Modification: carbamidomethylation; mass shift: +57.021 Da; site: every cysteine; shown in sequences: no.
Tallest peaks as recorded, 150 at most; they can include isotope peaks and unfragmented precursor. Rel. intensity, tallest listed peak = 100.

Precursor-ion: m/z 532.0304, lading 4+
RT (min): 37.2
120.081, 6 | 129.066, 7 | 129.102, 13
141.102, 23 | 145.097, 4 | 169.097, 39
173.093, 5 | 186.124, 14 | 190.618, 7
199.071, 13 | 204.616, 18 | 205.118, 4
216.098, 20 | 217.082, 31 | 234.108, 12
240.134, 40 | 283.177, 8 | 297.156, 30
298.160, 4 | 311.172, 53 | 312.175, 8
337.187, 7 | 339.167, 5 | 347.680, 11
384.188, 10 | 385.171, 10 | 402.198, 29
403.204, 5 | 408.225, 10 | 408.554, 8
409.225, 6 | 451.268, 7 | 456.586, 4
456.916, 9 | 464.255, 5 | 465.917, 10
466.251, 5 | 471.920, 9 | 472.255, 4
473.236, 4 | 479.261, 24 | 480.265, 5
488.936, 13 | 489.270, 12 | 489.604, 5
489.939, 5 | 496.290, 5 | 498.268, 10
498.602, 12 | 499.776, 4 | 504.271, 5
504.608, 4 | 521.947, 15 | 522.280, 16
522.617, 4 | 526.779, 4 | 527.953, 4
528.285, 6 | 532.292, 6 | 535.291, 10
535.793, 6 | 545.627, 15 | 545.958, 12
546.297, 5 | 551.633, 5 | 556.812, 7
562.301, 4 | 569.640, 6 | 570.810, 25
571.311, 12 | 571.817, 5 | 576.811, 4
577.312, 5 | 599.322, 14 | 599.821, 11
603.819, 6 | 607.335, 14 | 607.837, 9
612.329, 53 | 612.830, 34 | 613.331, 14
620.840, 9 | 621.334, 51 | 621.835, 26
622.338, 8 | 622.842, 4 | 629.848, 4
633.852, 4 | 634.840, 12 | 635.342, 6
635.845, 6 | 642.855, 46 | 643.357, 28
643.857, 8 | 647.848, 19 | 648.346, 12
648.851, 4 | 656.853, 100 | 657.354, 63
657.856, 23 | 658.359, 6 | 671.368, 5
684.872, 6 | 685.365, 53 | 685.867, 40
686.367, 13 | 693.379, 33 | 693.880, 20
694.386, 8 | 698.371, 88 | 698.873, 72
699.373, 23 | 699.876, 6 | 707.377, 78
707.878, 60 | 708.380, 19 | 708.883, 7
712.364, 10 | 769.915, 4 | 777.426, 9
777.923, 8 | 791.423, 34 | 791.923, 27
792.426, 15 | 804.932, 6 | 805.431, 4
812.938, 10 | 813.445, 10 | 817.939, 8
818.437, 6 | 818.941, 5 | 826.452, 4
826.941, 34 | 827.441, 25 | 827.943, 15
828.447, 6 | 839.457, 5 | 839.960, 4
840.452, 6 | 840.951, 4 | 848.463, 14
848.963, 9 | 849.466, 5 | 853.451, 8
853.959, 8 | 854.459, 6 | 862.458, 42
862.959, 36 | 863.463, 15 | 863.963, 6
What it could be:
1. KDRIREEAAATATPAAAPAQS | very strong
PTMs: none; Molecular formula: C88H149N29O32; Mass error: +0.1 ppm; Explained intensity: 67%; Bonds covered: 12 of 20; Protein: 60S ribosomal protein L3 (LOC113506956, A0A7E5WYP5); Protein positions: 394-414; Taxon: Trichoplusia ni; Cleavage: one end was not made by the enzyme
Peak labels:
234.108	y2
402.198	y4
473.236	y5
712.364	y8
464.255	b7++
499.776	b8++
535.291	b9++
570.810	b10++
621.334	b11++
656.853	b12++
707.377	b13++
471.920	b13+++
504.271	b14+++
791.423	b15++
527.953	b15+++
826.941	b16++
551.633	b16+++
862.458	b17++
216.098	y2-H2O
217.082	y2-NH3
384.188	y4-H2O
385.171	y4-NH3
496.290	b4-NH3
526.779	b9-NH3++
562.301	b10-NH3++
612.329	b11-H2O++
647.848	b12-H2O++
698.371	b13-H2O++
817.939	b16-H2O++
853.451	b17-H2O++
141.102	internal-PA-CO
145.097	internal-AT-CO
169.097	internal-PA
173.093	internal-AT
240.134	internal-PAA
297.156	internal-PAQ
311.172	internal-PAAA
408.225	internal-PAAAP
479.261	internal-PAAAPA
298.160	internal-PAQ isotope
312.175	internal-PAAA isotope
403.204	y4 isotope
409.225	internal-PAAAP isotope
472.255	b13+++ isotope
480.265	internal-PAAAPA isotope
504.608	b14+++ isotope
528.285	b15+++ isotope
535.793	b9++ isotope
571.311	b10++ isotope
571.817	b10++ 2nd isotope
612.830	b11-H2O++ isotope
613.331	b11-H2O++ 2nd isotope
621.835	b11++ isotope
622.338	b11++ 2nd isotope
622.842	b11++ 3rd isotope
648.346	b12-H2O++ isotope
648.851	b12-H2O++ 2nd isotope
657.354	b12++ isotope
657.856	b12++ 2nd isotope
658.359	b12++ 3rd isotope
698.873	b13-H2O++ isotope
699.373	b13-H2O++ 2nd isotope
699.876	b13-H2O++ 3rd isotope
707.878	b13++ isotope
708.380	b13++ 2nd isotope
708.883	b13++ 3rd isotope
791.923	b15++ isotope
792.426	b15++ 2nd isotope
818.437	b16-H2O++ isotope
818.941	b16-H2O++ 2nd isotope
827.441	b16++ isotope
827.943	b16++ 2nd isotope
828.447	b16++ 3rd isotope
853.959	b17-H2O++ isotope
854.459	b17-H2O++ 2nd isotope
862.959	b17++ isotope
863.463	b17++ 2nd isotope
863.963	b17++ 3rd isotope

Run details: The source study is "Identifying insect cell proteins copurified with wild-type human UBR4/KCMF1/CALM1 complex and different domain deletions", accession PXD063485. Material from Trichoplusia ni was analysed. Sample details: strain: High Five cells; material: purified recombinant human UBR4/KCMF1/CALM1 complex with copurified insect proteins; extract: HisTrap affinity and size-exclusion purification. Protease used: Asp-N. MS/MS on Orbitrap Exploris 480, fragmentation by HCD.